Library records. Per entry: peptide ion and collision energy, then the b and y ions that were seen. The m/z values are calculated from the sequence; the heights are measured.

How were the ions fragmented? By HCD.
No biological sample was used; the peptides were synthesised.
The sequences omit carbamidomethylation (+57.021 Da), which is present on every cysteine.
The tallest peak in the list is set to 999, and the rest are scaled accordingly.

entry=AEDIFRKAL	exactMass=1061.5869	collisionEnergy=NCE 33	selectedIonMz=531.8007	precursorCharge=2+
# m/e Relative annotation
132.102 149 y1
201.087 440 b2
203.139 80 y2
316.114 454 b3
317.705 34 y5++
331.234 50 y3
374.247 150 y6++
429.198 16 b4
430.735 69 b7++
431.761 234 y7++
466.253 238 b8++
487.335 84 y4
496.282 243 y8++
634.404 723 y5
732.367 50 b6
747.488 327 y6
860.462 152 b7
862.515 999 y7
991.557 92 y8

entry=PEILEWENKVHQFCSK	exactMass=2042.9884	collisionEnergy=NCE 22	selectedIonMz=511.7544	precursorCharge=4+
# m/e Relative annotation
147.113 18 y1
227.103 263 b2
335.155 155 y5++
340.187 179 b3
383.194 125 y9+++
426.208 29 y10+++
453.271 166 b4
459.238 238 b11+++
488.235 999 y11+++
501.925 217 b12+++
517.266 68 y8++
531.249 32 y12+++
541.244 149 y4
568.944 176 y13+++
574.287 479 y9++
582.313 543 b5
606.638 942 y14+++
633.302 61 b15+++
638.809 496 y10++
649.652 390 y15+++
669.302 162 y5
688.354 272 b11++
731.848 293 y11++
768.393 116 b6
796.370 123 y12++
852.912 24 y13++

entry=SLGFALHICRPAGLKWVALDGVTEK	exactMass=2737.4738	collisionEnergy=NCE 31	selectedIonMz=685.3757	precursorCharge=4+
# m/e Relative annotation
147.113 643 y1
201.123 856 b2
258.145 375 b3
377.203 254 y3
405.213 77 b4
533.293 398 y5
636.354 81 b17+++
648.320 449 y6
717.389 388 y19+++
755.077 135 b21+++
755.084 135 y20+++
761.404 572 y7
778.763 170 y21+++
811.453 326 b15++
832.441 800 y8
846.793 999 y23+++
884.488 101 y24+++
931.509 287 y9
950.509 222 y17++
989.546 221 b18++
1075.581 118 y19++
1117.589 204 y10

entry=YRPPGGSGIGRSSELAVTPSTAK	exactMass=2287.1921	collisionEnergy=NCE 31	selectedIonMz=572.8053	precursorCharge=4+
# m/e Relative annotation
147.113 70 y1
218.150 21 y2
252.145 94 y5++
302.669 65 y6++
319.198 22 y3
320.172 40 b2
406.230 47 y4
443.233 21 b9++
467.901 24 b14+++
503.282 493 y5
552.301 26 y11++
573.307 999 y18+++
595.980 65 b18+++
604.330 364 y6
628.320 53 b6
628.331 53 b19+++
701.347 739 b14++
703.398 279 y7
715.352 54 b7
757.889 521 b15++
772.374 104 b8
774.436 136 y8
787.431 39 y16++
793.408 672 b16++
842.942 141 b17++
893.466 34 b18++